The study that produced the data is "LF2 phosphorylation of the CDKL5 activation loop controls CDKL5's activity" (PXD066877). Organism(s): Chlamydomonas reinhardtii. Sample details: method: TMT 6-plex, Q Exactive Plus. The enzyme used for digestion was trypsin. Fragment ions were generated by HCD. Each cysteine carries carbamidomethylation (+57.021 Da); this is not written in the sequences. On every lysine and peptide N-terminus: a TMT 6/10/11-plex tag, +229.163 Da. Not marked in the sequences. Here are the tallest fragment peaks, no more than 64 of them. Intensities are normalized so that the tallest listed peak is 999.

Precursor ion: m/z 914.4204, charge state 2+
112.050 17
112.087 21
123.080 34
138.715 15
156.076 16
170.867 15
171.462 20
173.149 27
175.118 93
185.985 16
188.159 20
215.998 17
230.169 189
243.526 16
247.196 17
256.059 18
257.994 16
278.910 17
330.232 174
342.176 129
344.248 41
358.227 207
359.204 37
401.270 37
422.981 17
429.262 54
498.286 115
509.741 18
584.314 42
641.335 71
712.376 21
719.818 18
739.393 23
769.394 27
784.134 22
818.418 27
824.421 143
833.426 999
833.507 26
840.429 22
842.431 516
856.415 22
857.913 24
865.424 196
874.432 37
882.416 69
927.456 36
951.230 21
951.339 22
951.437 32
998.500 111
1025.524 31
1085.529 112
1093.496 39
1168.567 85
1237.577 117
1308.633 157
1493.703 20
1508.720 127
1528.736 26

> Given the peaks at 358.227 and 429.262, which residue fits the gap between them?
They sit 71.035 apart, and that matches alanine (A) (residue mass 71.037).

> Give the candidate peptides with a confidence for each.
1. QAS(+79.97)M(+15.99)SASAGAGPGAPSR 98%

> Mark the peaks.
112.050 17 none
112.087 21 R-NH3 immonium
123.080 34 none
138.715 15 none
156.076 16 none
170.867 15 none
171.462 20 none
173.149 27 none
175.118 93 y1
185.985 16 none
188.159 20 none
215.998 17 none
230.169 189 whole tag
243.526 16 none
247.196 17 none
256.059 18 none
257.994 16 none
278.910 17 none
330.232 174 a1
342.176 129 y3-NH3
344.248 41 none
358.227 207 b1
359.204 37 y3
401.270 37 a2
422.981 17 none
429.262 54 b2
498.286 115 b3-H3PO4
509.741 18 none
584.314 42 y6
641.335 71 y7
712.376 21 y8
719.818 18 none
739.393 23 none
769.394 27 y9
784.134 22 none
818.418 27 none
824.421 143 none
833.426 999 none
833.507 26 none
840.429 22 y10
842.431 516 none
856.415 22 none
857.913 24 none
865.424 196 precursor-H3PO4++
874.432 37 none
882.416 69 precursor-CH4SO++
927.456 36 y11
951.230 21 none
951.339 22 none
951.437 32 none
998.500 111 y12
1025.524 31 none
1085.529 112 y13
1093.496 39 none
1168.567 85 y14-CH4SO
1237.577 117 none
1308.633 157 none
1493.703 20 none
1508.720 127 none
1528.736 26 none

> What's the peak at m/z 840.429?
The ion y10 accounts for m/z 840.429: the last 10 residues (AGAGPGAPSR), charge 1+.

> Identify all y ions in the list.
y1, y3, y6, y7, y8, y9, y10, y11, y12 and y13.

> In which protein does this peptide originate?
Uncharacterized protein (CHLRE_16g682850v5, A0A2K3CUY1), residues 697 to 713.